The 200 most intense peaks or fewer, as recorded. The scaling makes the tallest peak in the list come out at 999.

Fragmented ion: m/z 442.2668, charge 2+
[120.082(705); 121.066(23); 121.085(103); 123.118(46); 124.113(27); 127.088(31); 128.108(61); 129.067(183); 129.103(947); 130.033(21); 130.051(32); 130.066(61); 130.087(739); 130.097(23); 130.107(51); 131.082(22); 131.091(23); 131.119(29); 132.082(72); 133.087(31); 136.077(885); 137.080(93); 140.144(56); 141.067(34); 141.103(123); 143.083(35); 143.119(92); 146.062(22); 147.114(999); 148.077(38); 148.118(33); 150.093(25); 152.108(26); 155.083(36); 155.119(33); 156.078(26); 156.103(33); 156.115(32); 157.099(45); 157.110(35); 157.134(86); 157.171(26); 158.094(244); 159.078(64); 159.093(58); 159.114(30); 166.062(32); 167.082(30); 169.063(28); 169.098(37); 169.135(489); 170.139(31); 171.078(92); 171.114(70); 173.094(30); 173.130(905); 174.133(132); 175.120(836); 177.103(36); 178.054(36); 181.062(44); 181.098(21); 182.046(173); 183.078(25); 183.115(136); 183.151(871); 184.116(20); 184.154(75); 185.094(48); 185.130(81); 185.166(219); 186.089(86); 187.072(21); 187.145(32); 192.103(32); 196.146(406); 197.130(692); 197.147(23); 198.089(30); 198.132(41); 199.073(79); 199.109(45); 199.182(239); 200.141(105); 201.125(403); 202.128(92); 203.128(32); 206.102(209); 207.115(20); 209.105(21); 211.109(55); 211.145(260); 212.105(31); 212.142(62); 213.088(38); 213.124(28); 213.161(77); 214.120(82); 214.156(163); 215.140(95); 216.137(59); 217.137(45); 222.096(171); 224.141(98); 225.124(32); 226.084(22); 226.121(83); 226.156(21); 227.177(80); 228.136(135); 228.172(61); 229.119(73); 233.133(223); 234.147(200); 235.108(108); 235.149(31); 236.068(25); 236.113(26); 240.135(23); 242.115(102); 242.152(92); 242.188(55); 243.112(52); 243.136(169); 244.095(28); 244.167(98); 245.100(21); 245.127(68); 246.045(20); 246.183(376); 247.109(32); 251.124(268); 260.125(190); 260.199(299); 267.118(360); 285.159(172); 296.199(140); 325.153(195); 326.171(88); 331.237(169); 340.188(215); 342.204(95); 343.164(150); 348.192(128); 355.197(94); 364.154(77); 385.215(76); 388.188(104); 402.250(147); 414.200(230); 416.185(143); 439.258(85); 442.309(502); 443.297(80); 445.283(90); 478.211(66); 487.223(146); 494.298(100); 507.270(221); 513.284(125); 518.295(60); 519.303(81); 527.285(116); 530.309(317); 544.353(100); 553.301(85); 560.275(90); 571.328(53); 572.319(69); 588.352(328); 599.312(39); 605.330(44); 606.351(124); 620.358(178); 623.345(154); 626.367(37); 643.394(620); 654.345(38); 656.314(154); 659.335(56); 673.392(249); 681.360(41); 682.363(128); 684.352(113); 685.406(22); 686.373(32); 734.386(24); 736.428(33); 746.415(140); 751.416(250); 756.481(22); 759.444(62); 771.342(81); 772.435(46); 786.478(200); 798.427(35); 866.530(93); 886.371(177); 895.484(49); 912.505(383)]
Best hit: PLEVNAIK (99%)
Formula: C40H70N10O12 | Calculated monoisotopic mass: 882.5175 Da | Protein match: U4/U6.U5 tri-snRNP-associated protein 1 (SART1, O43290) | Organism: Homo sapiens | Residues the ladder does not order: none
Labelled peaks:
y1-18: 129.103
y1-17: 130.087
y1: 147.114
y1 isotope: 148.118
a2: 183.151
a2 isotope: 184.154
b2: 211.145
y2-18: 242.188
y2: 260.199
y3: 331.237
b3: 340.188
b4: 439.258
y4: 445.283
y5: 544.353
b5: 553.301
y6: 673.392
y7: 786.478

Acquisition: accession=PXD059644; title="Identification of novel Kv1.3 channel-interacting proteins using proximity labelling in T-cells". Sample species: Homo sapiens. Sample details: strain: Jurkat clone E6-1; material: cells; medium: RPMI-1640 with 10% FBS. The sample was digested using trypsin. MS instrument: Q Exactive. Fragment m/z values are singly charged equivalents where a charge could be assigned, and as recorded otherwise.